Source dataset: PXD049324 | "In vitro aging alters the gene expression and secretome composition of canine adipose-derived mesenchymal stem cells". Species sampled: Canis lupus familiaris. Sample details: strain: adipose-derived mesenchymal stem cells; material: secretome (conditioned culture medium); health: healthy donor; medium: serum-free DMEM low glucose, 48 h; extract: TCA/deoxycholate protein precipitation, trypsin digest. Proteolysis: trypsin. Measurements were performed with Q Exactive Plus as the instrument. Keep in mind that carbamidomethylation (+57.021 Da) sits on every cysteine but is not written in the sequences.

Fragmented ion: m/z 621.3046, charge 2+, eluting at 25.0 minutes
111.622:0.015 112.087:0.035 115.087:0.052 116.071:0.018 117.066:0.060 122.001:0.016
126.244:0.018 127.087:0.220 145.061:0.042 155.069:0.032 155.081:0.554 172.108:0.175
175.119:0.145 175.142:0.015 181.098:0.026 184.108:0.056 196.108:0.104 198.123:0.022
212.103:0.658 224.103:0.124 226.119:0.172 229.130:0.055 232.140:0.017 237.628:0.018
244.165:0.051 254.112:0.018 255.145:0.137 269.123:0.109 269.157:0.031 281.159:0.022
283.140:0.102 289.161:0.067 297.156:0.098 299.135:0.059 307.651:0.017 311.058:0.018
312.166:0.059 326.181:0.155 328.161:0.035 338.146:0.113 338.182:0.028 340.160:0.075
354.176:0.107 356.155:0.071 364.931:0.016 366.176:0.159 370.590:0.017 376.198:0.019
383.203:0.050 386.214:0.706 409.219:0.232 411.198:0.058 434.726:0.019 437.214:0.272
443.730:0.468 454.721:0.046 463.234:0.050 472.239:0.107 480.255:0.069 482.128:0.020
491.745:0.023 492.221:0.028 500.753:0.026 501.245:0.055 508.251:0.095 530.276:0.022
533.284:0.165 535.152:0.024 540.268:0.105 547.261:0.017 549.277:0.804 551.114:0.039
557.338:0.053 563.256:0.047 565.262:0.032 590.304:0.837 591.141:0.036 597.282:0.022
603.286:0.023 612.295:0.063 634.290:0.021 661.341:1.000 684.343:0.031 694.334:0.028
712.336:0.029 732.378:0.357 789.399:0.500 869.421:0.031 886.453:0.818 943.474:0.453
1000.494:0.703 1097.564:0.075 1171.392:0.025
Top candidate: GSPGGPGAAGFPGGR
Probability correct: 0.99
Elemental formula: C53H80N18O17; Error: -0.2 ppm; Share of listed intensity explained: 81%; Backbone bonds with an ion: 13 of 14; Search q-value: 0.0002
Fragment matches:
661.341,y7
590.304,y6
886.453,y10
549.277,y13^2
386.214,y4
1000.494,y12
212.103,internal PGG
155.081,internal PG
789.399,y9
443.730,y10^2
943.474,y11
732.378,y8
437.214,internal PGGPGA
127.087,internal PG-28
226.119,internal PGA
533.284,y5
366.176,internal PGGPG
175.119,y1
224.103,b3-18
338.146,b5-18
269.123,internal GGPG
354.176,internal PGAAG
472.239,y11^2
283.140,internal GPGA
297.156,internal PGAA
356.155,b5
289.161,y3
612.295,precursor-18^2
117.066,a2
299.135,b4
501.245,internal PGAAGF
563.256,b8-18
145.061,b2
112.087,imm R-17
328.161,a5
869.421,y10-17
492.221,b7-18
500.753,y12^2
634.290,b9-18
232.140,y2